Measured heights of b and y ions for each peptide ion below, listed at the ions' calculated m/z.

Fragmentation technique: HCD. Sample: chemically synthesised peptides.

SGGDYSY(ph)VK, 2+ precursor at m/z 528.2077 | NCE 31
968.376  23.0 (y8)
911.355  53.0 (y7)
854.333  29.0 (y6)
739.306  80.0 (y5)
576.243  100.0 (y4)
489.211  32.0 (y3)
484.692  4.0 (y8++)
480.173  5.0 (b5)
456.181  1.0 (y7++)
427.670  2.0 (y6++)
370.157  12.0 (y5++)
317.109  30.0 (b4)
246.181  16.0 (y2)
202.082  29.0 (b3)
147.113  21.0 (y1)
145.061  56.0 (b2)

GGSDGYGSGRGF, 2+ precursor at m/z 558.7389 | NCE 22
1002.428  2.0 (y10)
951.391  2.0 (b11)
915.396  12.0 (y9)
894.370  5.0 (b10)
800.369  31.0 (y8)
743.347  29.0 (y7)
681.247  3.0 (b8)
594.215  5.0 (b7)
580.284  100.0 (y6)
537.194  24.0 (b6)
530.228  4.0 (y11++)
523.262  17.0 (y5)
501.717  22.0 (y10++)
476.199  2.0 (b11++)
458.201  9.0 (y9++)
447.689  2.0 (b10++)
436.230  13.0 (y4)
400.688  1.0 (y8++)
379.209  2.0 (y3)
374.131  8.0 (b5)
372.177  1.0 (y7++)
317.109  16.0 (b4)
223.108  5.0 (y2)
202.082  8.0 (b3)
166.086  4.0 (y1)
115.050  3.0 (b2)

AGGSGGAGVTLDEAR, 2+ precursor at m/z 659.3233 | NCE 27
1189.581  2.0 (y13)
1132.559  4.0 (y12)
1072.491  1.0 (b13)
1045.527  37.0 (y11)
988.506  30.0 (y10)
943.448  2.0 (b12)
931.484  28.0 (y9)
860.447  100.0 (y8)
828.421  2.0 (b11)
803.426  23.0 (y7)
715.337  3.0 (b10)
704.357  93.0 (y6)
623.805  9.0 (y14++)
614.289  14.0 (b9)
603.310  19.0 (y5)
595.294  8.0 (y13++)
566.783  6.0 (y12++)
523.267  4.0 (y11++)
515.221  5.0 (b8)
494.757  1.0 (y10++)
490.226  17.0 (y4)
458.199  15.0 (b7)
387.162  9.0 (b6)
375.199  10.0 (y3)
330.141  10.0 (b5)
273.119  13.0 (b4)
246.156  12.0 (y2)
186.087  6.0 (b3)
175.119  4.0 (y1)
129.066  4.0 (b2)

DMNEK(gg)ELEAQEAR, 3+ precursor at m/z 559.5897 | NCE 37
1187.601  4.0 (y9)
945.464  34.0 (y8)
861.341  6.0 (b6)
816.421  44.0 (y7)
703.337  83.0 (y6)
574.294  100.0 (y5)
503.257  40.0 (y4)
490.160  7.0 (b4)
375.199  33.0 (y3)
361.118  8.0 (b3)
287.651  3.0 (y5++)
252.132  3.0 (y4++)
247.075  19.0 (b2)
246.156  41.0 (y2)
175.119  27.0 (y1)

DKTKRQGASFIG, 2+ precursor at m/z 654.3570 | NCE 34
1119.591  29.4 (b10)
1064.585  22.4 (y10)
972.522  10.6 (b9)
963.537  12.9 (y9)
885.490  15.3 (b8)
835.442  9.4 (y8)
814.453  3.5 (b7)
757.432  2.4 (b6)
629.373  3.5 (b5)
616.841  57.7 (b11++)
596.844  12.9 (y11++)
560.299  100.0 (b10++)
551.282  27.1 (y6)
532.796  4.7 (y10++)
486.765  21.2 (b9++)
443.249  5.9 (b8++)
345.177  7.1 (b3)
336.192  2.4 (y3)
244.129  16.5 (b2)
189.123  21.2 (y2)

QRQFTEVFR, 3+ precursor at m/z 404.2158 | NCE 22
798.414  1.1 (y6)
790.384  10.2 (b6)
661.342  9.1 (b5)
651.346  29.5 (y5)
560.294  27.3 (b4)
550.298  100.0 (y4)
541.791  8.0 (y8++)
421.256  77.3 (y3)
413.226  25.0 (b3)
395.696  5.7 (b6++)
331.174  12.5 (b5++)
326.177  5.7 (y5++)
322.187  40.9 (y2)
285.167  4.5 (b2)
280.651  6.8 (b4++)
211.132  4.5 (y3++)
207.116  4.5 (b3++)
175.119  12.5 (y1)

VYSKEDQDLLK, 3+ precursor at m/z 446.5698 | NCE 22
860.436  6.0 (y7)
731.393  2.0 (y6)
619.817  100.0 (y10++)
616.366  2.0 (y5)
538.285  88.0 (y9++)
494.769  6.0 (y8++)
488.308  2.0 (y4)
373.281  2.0 (y3)
263.139  7.0 (b2)
260.197  2.0 (y2)
147.113  4.0 (y1)

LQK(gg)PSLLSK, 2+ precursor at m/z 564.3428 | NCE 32
1014.594  3.0 (y8)
981.573  1.0 (b8)
894.541  3.0 (b7)
886.536  58.0 (y7)
781.457  5.0 (b6)
644.398  100.0 (y6)
507.801  7.0 (y8++)
484.288  43.0 (b3)
460.313  4.0 (y4)
443.771  12.0 (y7++)
347.229  10.0 (y3)
242.150  23.0 (b2)
234.145  23.0 (y2)
147.113  9.0 (y1)

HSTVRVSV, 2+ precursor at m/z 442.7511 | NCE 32
747.436  100.0 (y7)
660.404  41.0 (y6)
559.356  7.0 (y5)
460.288  4.0 (y4)
384.212  21.0 (b7++)
340.696  2.0 (b6++)
291.161  6.0 (b5++)
225.098  26.0 (b2)
205.118  5.0 (y2)
118.086  2.0 (y1)

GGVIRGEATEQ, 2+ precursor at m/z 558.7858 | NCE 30
970.495  100.0 (b10)
903.453  9.0 (y8)
841.453  55.0 (b9)
790.369  9.0 (y7)
740.405  36.0 (b8)
669.368  17.0 (b7)
483.304  9.0 (b5)
377.167  8.0 (y3)
276.119  11.0 (y2)
214.119  10.0 (b3)
147.076  99.0 (y1)